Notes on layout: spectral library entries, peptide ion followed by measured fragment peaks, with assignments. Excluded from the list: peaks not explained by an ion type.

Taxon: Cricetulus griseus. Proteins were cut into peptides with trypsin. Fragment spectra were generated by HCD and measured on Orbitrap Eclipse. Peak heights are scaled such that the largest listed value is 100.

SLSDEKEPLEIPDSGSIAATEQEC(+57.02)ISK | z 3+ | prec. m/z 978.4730
173.128: 22% "a2+",
201.123: 14% "b2+",
211.144: 5% "PL internal",
213.087: 17% "PD internal",
234.145: 22% "y2+",
243.134: 5% "LE internal",
258.145: 5% "EK internal",
300.119: 15% "PDS internal",
340.187: 12% "EPL internal",
347.229: 5% "y3+",
357.141: 7% "PDSG internal",
444.173: 16% "PDSGS internal",
453.271: 6% "PLEI internal",
507.260: 20% "y4+",
557.258: 10% "PDSGSI internal",
564.776: 9% "b10++",
636.304: 13% "y5+",
660.321: 8% "b6+",
747.338: 6% "y6-NH3+",
764.362: 22% "y6+",
771.354: 8% "b7-H2O+",
789.365: 35% "b7+",
837.889: 15% "y16-H2O++",
846.893: 42% "y16++",
893.406: 23% "y7+",
994.454: 55% "y8+",
999.502: 14% "b9+",
1047.480: 7% "y9-H2O+",
1065.492: 71% "y9+",
1110.540: 6% "b10-H2O+",
1118.518: 9% "y10-H2O+",
1119.505: 7% "y10-NH3+",
1128.548: 55% "b10+",
1136.529: 91% "y10+",
1213.634: 8% "a11+",
1223.618: 14% "b11-H2O+",
1241.630: 100% "b11+",
1249.610: 16% "y11+",
1336.646: 8% "y12+",
1337.652: 8% "y12+ 13C",
1393.666: 12% "y13+",
1480.701: 7% "y14+",
1595.731: 7% "y15+",
1666.786: 5% "b16-H2O+",
1667.791: 6% "b16-H2O+ 13C",
1674.767: 5% "y16-H2O+",
1675.769: 7% "y16-H2O+ 13C",
1692.781: 33% "y16+"
Probability: 0.99

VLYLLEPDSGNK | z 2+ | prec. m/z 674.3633
129.102: 8% "y1-H2O+",
136.076: 40% "immonium Y",
147.113: 5% "y1+",
185.165: 55% "a2+",
213.160: 56% "b2+",
215.139: 4% "LE-CO internal",
243.135: 7% "LE internal",
249.160: 32% "LY-CO internal",
261.157: 5% "y2+",
277.155: 31% "LY internal",
318.178: 4% "y3+",
376.224: 46% "b3+",
390.240: 18% "LYL internal",
405.210: 22% "y4+",
461.313: 9% "a4+",
471.184: 3% "PDSGN internal",
489.308: 14% "b4+",
503.324: 4% "LYLL internal",
519.283: 5% "YLLE internal",
520.237: 4% "y5+",
568.288: 2% "y10++",
574.398: 3% "a5+",
599.280: 6% "y6-H2O+",
600.266: 7% "y6-NH3+",
602.394: 3% "b5+",
617.291: 100% "y6+",
728.322: 22% "y7-H2O+",
746.333: 49% "y7+",
841.407: 3% "y8-H2O+",
859.417: 81% "y8+",
972.501: 42% "y9+",
1135.564: 48% "y10+",
1248.651: 3% "y11+"
Probability: 0.99

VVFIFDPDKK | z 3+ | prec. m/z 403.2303
120.081: 83% "immonium F",
129.102: 19% "y1-H2O+",
129.594: 2% "y2-NH3++",
130.086: 4% "y1-NH3+",
147.113: 8% "y1+",
171.149: 76% "a2+",
185.092: 2% "DP-CO internal",
199.144: 24% "b2+",
213.087: 12% "DP internal",
219.150: 18% "VF-CO internal",
233.165: 95% "FI-CO internal",
235.108: 3% "FD-CO internal",
235.143: 3% "y4-H2O++",
244.130: 6% "DK internal",
244.148: 11% "y4++",
247.145: 13% "VF internal",
257.198: 6% "y2-H2O+",
258.182: 2% "y2-NH3+",
261.160: 21% "FI internal",
263.103: 5% "FD internal",
275.208: 39% "y2+",
328.114: 3% "DPD internal",
341.182: 30% "PDK internal",
346.213: 9% "b3+",
360.229: 2% "VFI internal",
372.225: 2% "y3-H2O+",
375.196: 2% "y6++",
376.187: 4% "IFD internal",
390.236: 7% "y3+",
408.229: 1% "FIF internal",
431.738: 4% "y7++",
456.209: 4% "DPDK internal",
459.297: 2% "b4+",
469.278: 9% "y4-H2O+",
475.183: 2% "FDPD internal",
487.288: 100% "y4+",
505.272: 4% "y8++",
523.256: 2% "FIFD internal",
584.305: 2% "y5-H2O+",
602.315: 15% "y5+",
731.373: 3% "y6-H2O+",
749.383: 69% "y6+",
844.459: 1% "y7-H2O+",
862.467: 20% "y7+",
1009.535: 4% "y8+"
Probability: 0.99

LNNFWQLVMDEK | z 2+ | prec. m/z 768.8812
129.102: 18% "y1-H2O+",
130.086: 7% "y1-NH3+",
147.113: 13% "y1+",
159.092: 11% "immonium W",
185.165: 5% "LV-CO internal",
200.140: 10% "a2+",
211.108: 13% "b2-NH3+",
213.160: 6% "LV internal",
228.135: 53% "b2+",
229.094: 9% "NN internal",
234.124: 19% "NF-CO internal",
258.145: 16% "y2-H2O+",
262.119: 16% "NF internal",
276.156: 23% "y2+",
325.151: 9% "b3-NH3+",
341.219: 22% "QLV internal",
342.178: 38% "b3+",
376.161: 10% "NNF internal",
391.183: 22% "y3+",
448.197: 7% "NFW internal",
461.251: 15% "a4+",
472.220: 8% "b4-NH3+",
489.243: 17% "b4+",
522.224: 46% "y4+",
621.292: 35% "y5+",
658.302: 6% "b5-NH3+",
675.319: 7% "b5+",
734.377: 41% "y6+",
760.373: 10% "precursor-NH3++",
803.388: 7% "b6+",
844.419: 7% "y7-H2O+",
845.412: 22% "y7-NH3+",
862.435: 38% "y7+",
1048.520: 100% "y8+",
1195.593: 34% "y9+",
1292.614: 5% "y10-NH3+",
1309.638: 47% "y10+",
1423.676: 5% "y11+"
Probability: 0.99

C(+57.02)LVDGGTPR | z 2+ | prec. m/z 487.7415
133.043: 8% "a1+",
158.093: 1% "y1-NH3+",
175.119: 8% "y1+",
185.165: 3% "LV-CO internal",
213.160: 1% "LV internal",
215.103: 1% "VD internal",
216.098: 1% "GGT internal",
246.128: 100% "a2+",
255.146: 6% "y2-NH3+",
256.112: 2% "b2-H2O+",
272.173: 4% "y2+",
274.123: 42% "b2+",
345.196: 3% "a3+",
373.192: 11% "b3+",
373.219: 1% "y3+",
430.242: 3% "y4+",
469.253: 1% "y5-H2O+",
470.237: 2% "y5-NH3+",
478.736: 6% "precursor-H2O++",
584.280: 3% "y6-H2O+",
602.291: 62% "y6+",
683.348: 3% "y7-H2O+",
701.359: 82% "y7+",
814.443: 6% "y8+"
Probability: 0.99